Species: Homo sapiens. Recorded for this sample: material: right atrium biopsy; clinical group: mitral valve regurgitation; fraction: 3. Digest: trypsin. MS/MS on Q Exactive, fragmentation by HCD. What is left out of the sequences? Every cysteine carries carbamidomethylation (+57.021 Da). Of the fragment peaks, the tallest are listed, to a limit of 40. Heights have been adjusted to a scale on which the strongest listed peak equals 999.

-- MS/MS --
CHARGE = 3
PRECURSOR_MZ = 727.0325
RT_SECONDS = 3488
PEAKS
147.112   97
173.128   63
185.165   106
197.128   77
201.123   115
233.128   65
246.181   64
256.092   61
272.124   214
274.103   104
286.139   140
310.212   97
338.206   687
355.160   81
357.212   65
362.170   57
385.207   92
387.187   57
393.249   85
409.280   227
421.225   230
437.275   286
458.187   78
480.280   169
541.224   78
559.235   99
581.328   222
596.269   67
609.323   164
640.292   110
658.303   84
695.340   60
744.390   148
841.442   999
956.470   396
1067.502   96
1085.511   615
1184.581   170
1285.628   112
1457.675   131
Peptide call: (pyro)-QILVGDIGDTVEDPYTSFVK
Certainty: 99%
Precursor mass error: +1.1 ppm; Explained intensity: 89%; Bond coverage: 15 of 19; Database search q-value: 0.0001; Protein match: Cofilin-2 (CFL2, Q9Y281); Species: Homo sapiens
Fragment matches:
y7	841.44
b3	338.21
y9	1085.51
y8	956.47
b4	437.28
y7^2	421.23
a4	409.28
y5	581.33
internal VGD	272.12
y10	1184.58
y4	480.28
b6	609.32
y6	744.39
internal GDI	286.14
y13	1457.68
internal TV	201.12
y11	1285.63
internal GDT	274.10
y1	147.11
a3	310.21
y9-18	1067.50
internal LVGD	385.21
y3	393.25
y3^2	197.13
internal PYTSF	596.27
y2	246.18
internal TV-28	173.13
internal GDT-18	256.09
internal PYTSFV	695.34
internal PYT	362.17
internal IGDT	387.19